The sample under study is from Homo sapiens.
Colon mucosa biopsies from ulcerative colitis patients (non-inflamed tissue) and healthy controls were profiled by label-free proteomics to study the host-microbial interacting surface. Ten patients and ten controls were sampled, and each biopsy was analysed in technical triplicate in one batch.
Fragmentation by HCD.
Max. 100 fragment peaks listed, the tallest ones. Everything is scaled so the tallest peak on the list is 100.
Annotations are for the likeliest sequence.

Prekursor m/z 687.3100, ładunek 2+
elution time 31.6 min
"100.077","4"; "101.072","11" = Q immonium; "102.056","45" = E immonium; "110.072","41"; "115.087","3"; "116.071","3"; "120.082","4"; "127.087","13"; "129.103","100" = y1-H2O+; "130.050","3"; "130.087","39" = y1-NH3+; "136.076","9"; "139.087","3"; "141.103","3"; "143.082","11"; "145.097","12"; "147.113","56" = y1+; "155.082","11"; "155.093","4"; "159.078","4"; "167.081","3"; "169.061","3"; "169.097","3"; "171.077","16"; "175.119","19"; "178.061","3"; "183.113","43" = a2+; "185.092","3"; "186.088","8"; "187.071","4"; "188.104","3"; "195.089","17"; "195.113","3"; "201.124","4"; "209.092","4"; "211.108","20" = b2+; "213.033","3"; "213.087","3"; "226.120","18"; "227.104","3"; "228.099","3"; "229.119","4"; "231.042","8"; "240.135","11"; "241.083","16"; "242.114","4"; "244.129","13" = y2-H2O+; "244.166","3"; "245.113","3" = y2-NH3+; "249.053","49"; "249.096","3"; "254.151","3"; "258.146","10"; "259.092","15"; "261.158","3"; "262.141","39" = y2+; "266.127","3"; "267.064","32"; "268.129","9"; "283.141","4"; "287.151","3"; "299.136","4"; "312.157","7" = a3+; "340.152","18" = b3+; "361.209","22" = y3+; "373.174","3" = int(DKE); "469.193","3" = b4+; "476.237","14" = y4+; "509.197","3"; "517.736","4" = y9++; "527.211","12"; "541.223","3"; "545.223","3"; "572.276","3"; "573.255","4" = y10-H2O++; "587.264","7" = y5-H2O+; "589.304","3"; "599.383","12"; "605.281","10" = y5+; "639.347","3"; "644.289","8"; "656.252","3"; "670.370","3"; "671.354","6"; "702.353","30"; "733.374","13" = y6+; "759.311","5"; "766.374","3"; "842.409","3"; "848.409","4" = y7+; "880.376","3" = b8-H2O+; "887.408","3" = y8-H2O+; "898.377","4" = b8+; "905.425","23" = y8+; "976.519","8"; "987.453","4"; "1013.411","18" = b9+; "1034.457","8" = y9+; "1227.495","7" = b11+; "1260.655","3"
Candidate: (-17.03)-QVEEGDKEDVDK - confident
Molecular formula: C56H88N14O26 | Precursor error: +4.4 ppm | Matched intensity: 50% | Source protein: Aldehyde dehydrogenase 1A1 (ALDH1A1, P00352) | Protein positions: 51-62 | Organism: Homo sapiens | Measured neutral mass: 1372.605 Da | Order not fixed by the main ion series: Q1-V2